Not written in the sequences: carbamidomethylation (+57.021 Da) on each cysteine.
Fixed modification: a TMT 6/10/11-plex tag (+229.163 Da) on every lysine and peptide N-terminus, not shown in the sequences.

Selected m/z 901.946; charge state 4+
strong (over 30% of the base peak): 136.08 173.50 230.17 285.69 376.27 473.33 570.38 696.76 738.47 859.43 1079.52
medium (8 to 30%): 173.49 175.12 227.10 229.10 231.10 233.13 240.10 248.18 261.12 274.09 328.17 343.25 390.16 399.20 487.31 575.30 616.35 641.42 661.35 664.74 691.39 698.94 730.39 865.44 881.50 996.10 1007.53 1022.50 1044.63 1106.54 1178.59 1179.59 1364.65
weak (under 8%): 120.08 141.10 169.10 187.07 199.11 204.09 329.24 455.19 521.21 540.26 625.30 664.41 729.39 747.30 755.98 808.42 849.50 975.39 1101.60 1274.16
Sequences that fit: {"VSAENEYGVGEPYEMPEPMVATEQPAPPK": "99%"}
Modified residues: only the fixed ones
Molecular formula: C154[13C]8H248N34[15N]2O52S2
Theoretical neutral mass: 3603.7519 Da
Explained intensity: 64%
Backbone bonds with an ion: 14 of 28
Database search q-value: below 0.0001
Peak assignments:
  136.08 immonium Y
  141.10 internal-PA-CO
  169.10 internal-PA
  187.07 internal-GE
  199.11 internal-EP-CO
  227.10 internal-EP
  229.10 internal-MP
  230.17 tag ion
  231.10 internal-TE
  233.13 internal-PY-CO
  261.12 internal-PY
  285.69 y3²⁺
  328.17 internal-PMV
  329.24 b1
  376.27 y1
  390.16 internal-EPY
  399.20 internal-PMVA
  455.19 internal-MPEP
  473.33 y2
  487.31 b3
  570.38 y3
  616.35 b4
  625.30 internal-PEPMVA
  641.42 y4
  730.39 b5
  738.47 y5
  747.30 internal-PYEMPE
  849.50 y6-NH3
  859.43 b6
  1022.50 b7
  1079.52 b8
  1178.59 b9
  1179.59 b9 isotope
  1364.65 b11

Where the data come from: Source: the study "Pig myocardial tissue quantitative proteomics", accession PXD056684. In terms of species, the sample is from Sus scrofa domesticus. Experimental condition: strain: Large White; material: myocardial tissue. Peptides were produced with trypsin as the protease. Note that the data were acquired on Orbitrap Fusion with HCD fragmentation.